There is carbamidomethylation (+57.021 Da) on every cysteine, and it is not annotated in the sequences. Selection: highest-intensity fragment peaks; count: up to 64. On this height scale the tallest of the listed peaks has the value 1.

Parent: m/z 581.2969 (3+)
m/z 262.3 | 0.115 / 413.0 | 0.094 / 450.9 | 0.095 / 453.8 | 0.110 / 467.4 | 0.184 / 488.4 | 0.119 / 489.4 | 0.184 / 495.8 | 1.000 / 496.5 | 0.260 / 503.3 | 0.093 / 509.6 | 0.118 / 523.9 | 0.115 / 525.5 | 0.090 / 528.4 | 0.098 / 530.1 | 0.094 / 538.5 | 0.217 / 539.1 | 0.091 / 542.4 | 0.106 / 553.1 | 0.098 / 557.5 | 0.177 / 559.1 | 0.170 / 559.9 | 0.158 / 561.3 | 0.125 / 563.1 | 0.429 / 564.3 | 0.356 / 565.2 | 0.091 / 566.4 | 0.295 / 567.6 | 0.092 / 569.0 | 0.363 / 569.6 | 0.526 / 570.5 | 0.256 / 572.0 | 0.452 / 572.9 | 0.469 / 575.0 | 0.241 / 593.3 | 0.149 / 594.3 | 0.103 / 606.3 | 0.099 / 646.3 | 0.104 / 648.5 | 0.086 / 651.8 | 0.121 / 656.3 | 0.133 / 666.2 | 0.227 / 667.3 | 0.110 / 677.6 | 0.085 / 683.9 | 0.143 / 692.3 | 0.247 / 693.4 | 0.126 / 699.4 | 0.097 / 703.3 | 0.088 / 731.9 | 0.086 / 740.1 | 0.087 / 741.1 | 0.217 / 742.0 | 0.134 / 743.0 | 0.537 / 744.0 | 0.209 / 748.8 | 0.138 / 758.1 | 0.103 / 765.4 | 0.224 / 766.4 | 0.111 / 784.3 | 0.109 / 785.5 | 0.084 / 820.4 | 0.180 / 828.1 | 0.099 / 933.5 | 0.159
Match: EETAYLQAAVYQLSR (fairly confident, 90%)
Calculated monoisotopic mass: 1740.8683 Da; Error: +0.3 ppm; Matched intensity: 15%; Bond coverage: 7 of 14; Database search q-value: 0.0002; Neutral mass: 1740.869 Da; Residues whose order the peaks leave open: E1-A4, L6-A8, Q12-L13, S14-R15
Peak identities:
262.3: y2
453.8: b8(2+)
489.4: b9(2+)
503.3: y4
575.0: y10(2+)
656.3: y11(2+)
666.2: y5
667.3: y5+i
741.1: b13(2+)
765.4: y6
766.4: y6+i

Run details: Sampled organism(s): Ceratopteris richardii. Conditions of this sample: run type: fraction series; material: frond extract; extract: native extract, size exclusion chromatography. The protease here was trypsin. The experiment used Orbitrap Fusion as its mass spectrometer. Low-resolution MS/MS; allow 0.5 m/z on fragment masses.